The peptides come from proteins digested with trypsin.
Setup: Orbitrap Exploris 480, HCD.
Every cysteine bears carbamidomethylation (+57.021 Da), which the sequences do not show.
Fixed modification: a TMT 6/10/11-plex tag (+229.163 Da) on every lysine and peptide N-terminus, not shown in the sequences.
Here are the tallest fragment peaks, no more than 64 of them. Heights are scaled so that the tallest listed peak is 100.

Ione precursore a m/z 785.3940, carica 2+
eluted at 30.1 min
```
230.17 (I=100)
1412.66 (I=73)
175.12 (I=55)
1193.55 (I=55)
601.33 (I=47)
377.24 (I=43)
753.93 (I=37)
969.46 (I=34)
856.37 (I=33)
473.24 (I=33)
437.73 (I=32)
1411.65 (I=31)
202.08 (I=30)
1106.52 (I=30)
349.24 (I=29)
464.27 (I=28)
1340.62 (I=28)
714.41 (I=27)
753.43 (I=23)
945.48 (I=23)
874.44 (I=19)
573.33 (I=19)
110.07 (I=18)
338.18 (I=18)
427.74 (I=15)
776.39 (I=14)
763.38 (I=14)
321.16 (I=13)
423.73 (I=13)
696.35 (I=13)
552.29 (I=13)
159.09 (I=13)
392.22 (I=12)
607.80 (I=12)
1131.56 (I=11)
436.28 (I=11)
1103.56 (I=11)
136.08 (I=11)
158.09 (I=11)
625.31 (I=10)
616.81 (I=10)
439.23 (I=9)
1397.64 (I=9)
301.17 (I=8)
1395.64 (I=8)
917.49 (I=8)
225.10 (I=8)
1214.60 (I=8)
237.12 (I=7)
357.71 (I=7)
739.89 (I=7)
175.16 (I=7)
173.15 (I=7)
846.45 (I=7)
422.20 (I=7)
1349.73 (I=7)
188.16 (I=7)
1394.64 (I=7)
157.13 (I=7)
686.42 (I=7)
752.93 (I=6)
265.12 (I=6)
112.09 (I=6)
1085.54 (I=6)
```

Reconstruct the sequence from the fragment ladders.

The uncharged mass of the precursor at m/z 785.3940 (2+) is 1568.773 Da.

y series, C-terminal end first, starting from the mass of water plus a proton (19.018):
y1 175.12: +156.10 = R
y2 338.18: +163.06 = Y
y3 439.23: +101.05 = T
y4 625.31: +186.08 = W
y5 696.35: +71.04 = A
y6 856.37: +160.02 = C(+57.02)
y7 969.46: +113.09 = L/I
y8 1106.52: +137.06 = H
y9 1193.55: +87.03 = S
The gap from the last y ion to the whole peptide (MH+) is 376.23, which corresponds to F with the terminal +229.16

b ions read from the N-terminal end; the starting point is a proton (1.007):
b1 377.24: +376.23 = F with the terminal +229.16
b2 464.27: +87.03 = S
b3 601.33: +137.06 = H
b4 714.41: +113.08 = L/I
b5 874.44: +160.03 = C(+57.02)
b6 945.48: +71.04 = A
b7 1131.56: +186.08 = W
Last b -> MH+ - H2O (whole peptide): 420.21 = unidentified residues

FSHLCAWTYR matches; calculated mass 1568.776 Da. These steps cannot tell L from I.

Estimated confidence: 0.99
Matched peaks: [(175.12, "y1"), (338.18, "y2"), (439.23, "y3"), (625.31, "y4"), (696.35, "y5"), (856.37, "y6"), (969.46, "y7"), (1106.52, "y8"), (1193.55, "y9"), (377.24, "b1"), (464.27, "b2"), (601.33, "b3"), (714.41, "b4"), (874.44, "b5"), (437.73, "b5^2"), (945.48, "b6"), (473.24, "b6^2"), (1131.56, "b7"), (616.81, "b8^2"), (158.09, "y1-NH3"), (321.16, "y2-NH3"), (422.20, "y3-NH3"), (1214.60, "b8-H2O"), (607.80, "b8-H2O^2"), (349.24, "a1"), (436.28, "a2"), (573.33, "a3"), (686.42, "a4"), (846.45, "a5"), (917.49, "a6"), (1103.56, "a7"), (776.39, "prec-H2O^2"), (225.10, "internal SH"), (237.12, "internal TY-CO"), (265.12, "internal TY"), (110.07, "H immonium"), (112.09, "R-NH3 immonium"), (136.08, "Y immonium"), (159.09, "W immonium"), (230.17, "whole tag")]